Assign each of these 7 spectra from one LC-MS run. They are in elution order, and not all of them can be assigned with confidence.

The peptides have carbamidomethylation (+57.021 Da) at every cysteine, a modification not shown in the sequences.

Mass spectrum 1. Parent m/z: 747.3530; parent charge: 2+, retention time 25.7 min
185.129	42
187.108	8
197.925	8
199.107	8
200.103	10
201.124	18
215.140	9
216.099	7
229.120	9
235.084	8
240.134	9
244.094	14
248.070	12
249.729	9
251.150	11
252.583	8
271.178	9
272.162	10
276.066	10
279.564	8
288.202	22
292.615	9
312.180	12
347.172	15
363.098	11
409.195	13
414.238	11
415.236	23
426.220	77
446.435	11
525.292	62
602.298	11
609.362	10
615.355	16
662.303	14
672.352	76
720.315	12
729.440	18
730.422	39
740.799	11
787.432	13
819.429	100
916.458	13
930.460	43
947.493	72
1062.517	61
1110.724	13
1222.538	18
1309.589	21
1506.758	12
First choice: ALSCDQFFVNHR
Est. probability: 0.99
Monoisotopic mass: 1492.6881 Da
Termini: one end was not made by the enzyme
Assignments:
b2	185.129
int LS	201.124
int DQ-CO	216.099
int DQ	244.094
int SC	248.070
b3	272.162
int CD	276.066
y2	312.180
int SCD	363.098
y3-NH3	409.195
y3	426.220
y4	525.292
y5	672.352
y6	819.429
y7-NH3	930.460
y7	947.493
y8	1062.517
y9	1222.538
y10	1309.589

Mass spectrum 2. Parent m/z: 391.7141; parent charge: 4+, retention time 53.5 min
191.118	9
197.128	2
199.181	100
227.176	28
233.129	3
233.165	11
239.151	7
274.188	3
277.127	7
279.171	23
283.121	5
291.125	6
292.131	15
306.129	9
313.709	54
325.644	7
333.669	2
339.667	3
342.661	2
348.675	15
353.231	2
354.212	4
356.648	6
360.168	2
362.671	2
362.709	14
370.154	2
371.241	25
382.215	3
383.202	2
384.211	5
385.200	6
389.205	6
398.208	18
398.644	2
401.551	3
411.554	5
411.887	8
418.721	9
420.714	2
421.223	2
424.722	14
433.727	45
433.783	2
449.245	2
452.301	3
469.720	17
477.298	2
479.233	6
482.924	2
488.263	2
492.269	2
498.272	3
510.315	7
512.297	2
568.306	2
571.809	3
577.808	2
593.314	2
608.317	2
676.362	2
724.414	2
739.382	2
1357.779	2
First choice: AFLPGSLVDVRPVR plus a calcium ion in place of two protons (+37.947 Da), site not determined
Est. probability: 0.90
Assignments:
a2	191.118
y2	274.188
y5++	313.709
y3-H2O	353.231
y3-NH3	354.212
y3	371.241
y11+++	411.554
y11+++ iso1	411.887
y12+++	449.245
int VRPV	452.301
y13+++	498.272
y4-NH3	510.315
y10++	568.306
y11-NH3++	608.317

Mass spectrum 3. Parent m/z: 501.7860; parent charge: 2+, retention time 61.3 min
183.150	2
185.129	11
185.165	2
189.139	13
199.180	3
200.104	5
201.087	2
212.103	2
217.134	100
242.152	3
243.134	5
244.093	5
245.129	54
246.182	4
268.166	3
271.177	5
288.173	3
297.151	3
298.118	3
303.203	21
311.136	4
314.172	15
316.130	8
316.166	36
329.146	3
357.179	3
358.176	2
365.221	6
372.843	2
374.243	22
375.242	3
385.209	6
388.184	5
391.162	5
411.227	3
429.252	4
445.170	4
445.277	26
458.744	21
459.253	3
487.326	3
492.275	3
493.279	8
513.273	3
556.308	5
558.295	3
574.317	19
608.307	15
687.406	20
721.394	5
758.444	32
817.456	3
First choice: (+26)-FAALEAAGVK
Est. probability: 0.90
Monoisotopic mass: 1001.5546 Da
Assignments:
int AL	185.129
int AAG	200.104
int EA	201.087
a2	217.134
int LE	243.134
b2	245.129
y2	246.182
a3	288.173
y3	303.203
int ALE	314.172
b3	316.166
int EAAG	329.146
y4	374.243
int AALE	385.209
b4	429.252
y5	445.277
p-NH3++	493.279
y6-H2O	556.308
b5	558.295
y6	574.317
y7	687.406
y8	758.444

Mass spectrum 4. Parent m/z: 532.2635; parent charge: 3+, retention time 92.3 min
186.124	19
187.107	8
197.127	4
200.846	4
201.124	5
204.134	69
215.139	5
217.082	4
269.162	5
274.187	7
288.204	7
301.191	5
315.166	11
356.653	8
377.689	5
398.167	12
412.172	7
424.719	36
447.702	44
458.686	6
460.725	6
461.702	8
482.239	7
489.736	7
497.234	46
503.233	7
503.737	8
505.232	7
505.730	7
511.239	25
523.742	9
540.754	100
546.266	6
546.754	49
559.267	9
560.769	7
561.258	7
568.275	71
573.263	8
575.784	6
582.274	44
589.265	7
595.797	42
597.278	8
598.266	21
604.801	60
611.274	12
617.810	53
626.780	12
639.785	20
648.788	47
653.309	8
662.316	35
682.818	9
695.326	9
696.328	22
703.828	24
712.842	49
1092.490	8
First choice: GLTDAAQQVVAAVEGK + a calcium ion in place of two protons (+37.947 Da) (site open)
Est. probability: 0.40
Assignments:
y2-H2O	186.124
y2-NH3	187.107
y2	204.134
y3-H2O	315.166
y13-H2O++	653.309
y13++	662.316
y14-H2O++	703.828
y14++	712.842
b11	1092.490

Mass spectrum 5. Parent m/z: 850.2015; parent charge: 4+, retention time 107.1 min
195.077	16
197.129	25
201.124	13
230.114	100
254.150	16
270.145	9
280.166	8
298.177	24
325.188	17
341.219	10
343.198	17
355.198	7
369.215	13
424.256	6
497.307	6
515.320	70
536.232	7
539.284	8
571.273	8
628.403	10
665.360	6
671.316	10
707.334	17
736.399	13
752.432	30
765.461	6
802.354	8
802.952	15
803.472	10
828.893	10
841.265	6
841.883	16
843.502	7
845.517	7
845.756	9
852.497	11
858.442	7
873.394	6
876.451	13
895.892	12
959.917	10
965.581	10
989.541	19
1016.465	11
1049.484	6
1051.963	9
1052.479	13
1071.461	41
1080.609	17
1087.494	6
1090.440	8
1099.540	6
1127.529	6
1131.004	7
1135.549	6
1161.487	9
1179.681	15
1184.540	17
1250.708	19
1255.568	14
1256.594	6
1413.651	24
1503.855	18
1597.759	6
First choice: TQLPSGSELSLYDIAPVTPGVAVDLSHIPTAVK, carrying a sodium ion in place of a proton (+21.982 Da) at an undetermined site
Est. probability: 0.40
Assignments:
int PV	197.129
y4-NH3++	201.124
b2	230.114
int PGV	254.150
int PTA	270.145
int LPS-H2O	280.166
int LPS	298.177
b3-H2O	325.188
b3	343.198
int LPSG	355.198
int APVT	369.215
int PGVAV	424.256
y5-H2O	497.307
y5	515.320
int PGVAVD	539.284
y6	628.403
y15++	752.432
y7	765.461
y16++	802.952
y8	852.497
y9	965.581
y10	1080.609
b11	1135.549
y11	1179.681
y12	1250.708
b13	1413.651
y15	1503.855
b15	1597.759

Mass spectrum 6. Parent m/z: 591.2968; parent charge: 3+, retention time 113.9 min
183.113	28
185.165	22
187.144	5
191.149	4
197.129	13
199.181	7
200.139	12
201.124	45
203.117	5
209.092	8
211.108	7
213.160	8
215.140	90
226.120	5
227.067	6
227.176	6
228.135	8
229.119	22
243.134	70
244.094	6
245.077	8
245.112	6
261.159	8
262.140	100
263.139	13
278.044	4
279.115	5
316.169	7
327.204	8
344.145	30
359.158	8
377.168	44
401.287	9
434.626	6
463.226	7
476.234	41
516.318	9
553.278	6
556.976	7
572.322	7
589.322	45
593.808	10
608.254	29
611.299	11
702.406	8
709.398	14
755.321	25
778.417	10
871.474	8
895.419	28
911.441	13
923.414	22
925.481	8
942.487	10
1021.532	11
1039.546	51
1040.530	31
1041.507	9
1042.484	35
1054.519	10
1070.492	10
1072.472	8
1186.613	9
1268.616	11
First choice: no peptide assigned

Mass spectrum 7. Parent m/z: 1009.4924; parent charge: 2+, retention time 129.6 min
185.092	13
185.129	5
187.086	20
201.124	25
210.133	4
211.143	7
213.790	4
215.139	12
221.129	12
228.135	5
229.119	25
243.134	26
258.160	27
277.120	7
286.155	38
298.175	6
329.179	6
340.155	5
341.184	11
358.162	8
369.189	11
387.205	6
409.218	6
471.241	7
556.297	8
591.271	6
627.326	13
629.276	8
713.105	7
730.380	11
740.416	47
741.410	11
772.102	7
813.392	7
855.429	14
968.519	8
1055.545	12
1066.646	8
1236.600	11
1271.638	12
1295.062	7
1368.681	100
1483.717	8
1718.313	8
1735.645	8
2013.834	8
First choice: VWTFDPSESIDIAFFSR isolated at M+1
Est. probability: 0.99
Monoisotopic mass: 2015.9629 Da
Assignments:
int PS	185.092
int IA	185.129
int SI	201.124
int ID	229.119
a2	258.160
b2	286.155
b3-H2O	369.189
b3	387.205
y3	409.218
y4	556.297
y5	627.326
int PSESID	629.276
y6	740.416
y7	855.429
y8	968.519
y9	1055.545
y11	1271.638
y12	1368.681
y13	1483.717

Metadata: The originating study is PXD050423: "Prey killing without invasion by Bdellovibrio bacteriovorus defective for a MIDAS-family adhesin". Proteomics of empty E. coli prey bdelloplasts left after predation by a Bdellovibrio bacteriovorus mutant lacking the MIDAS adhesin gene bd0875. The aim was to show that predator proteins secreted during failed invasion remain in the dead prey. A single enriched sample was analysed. Conditions of this sample: organism: Escherichia coli prey with Bdellovibrio bacteriovorus predator; strain: B. bacteriovorus HD100 Δbd0875 on E. coli S17-1; material: empty bdelloplasts enriched by Percoll gradient; genotype: predator deletion of bd0875 (MIDAS adhesin). The peptides come from proteins digested with trypsin. Acquired on Q Exactive with HCD.